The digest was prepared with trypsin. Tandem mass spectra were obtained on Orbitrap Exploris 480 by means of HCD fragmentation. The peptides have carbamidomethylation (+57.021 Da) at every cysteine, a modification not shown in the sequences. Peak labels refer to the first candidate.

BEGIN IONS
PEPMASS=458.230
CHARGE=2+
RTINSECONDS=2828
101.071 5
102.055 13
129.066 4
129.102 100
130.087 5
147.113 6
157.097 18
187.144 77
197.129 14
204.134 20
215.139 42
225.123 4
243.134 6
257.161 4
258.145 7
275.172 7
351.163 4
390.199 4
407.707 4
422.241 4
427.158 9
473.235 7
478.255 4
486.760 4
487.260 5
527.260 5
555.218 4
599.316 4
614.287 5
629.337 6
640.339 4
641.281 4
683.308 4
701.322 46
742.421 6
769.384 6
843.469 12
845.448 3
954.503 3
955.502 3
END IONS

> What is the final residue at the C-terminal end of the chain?
That is lysine (K).

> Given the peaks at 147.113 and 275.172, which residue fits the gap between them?
Measured gap 128.059 versus residue mass 128.059: a match to glutamine (Q).

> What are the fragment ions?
[(147.11, "y1"), (275.17, "y2"), (390.20, "y3"), (527.26, "y4"), (614.29, "y5"), (701.32, "y6"), (351.16, "y6 2+"), (407.71, "y7 2+"), (215.14, "b2"), (129.10, "y1-H2O"), (130.09, "y1-NH3"), (257.16, "y2-H2O"), (258.15, "y2-NH3"), (683.31, "y6-H2O"), (197.13, "b2-H2O"), (187.14, "a2"), (427.16, "int SSHD"), (101.07, "immonium Q")]

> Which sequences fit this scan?
TLSSHDQK
Probability: 99%
Alternatives: none found

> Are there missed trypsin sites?
Zero.

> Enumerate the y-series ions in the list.
y1, y2, y3, y4, y5, y6 and y7.

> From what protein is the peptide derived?
Uncharacterized protein (RvY_01002-1, A0A1D1UES0, Ramazzottius varieornatus), residues 20 to 27.

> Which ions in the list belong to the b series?
b2.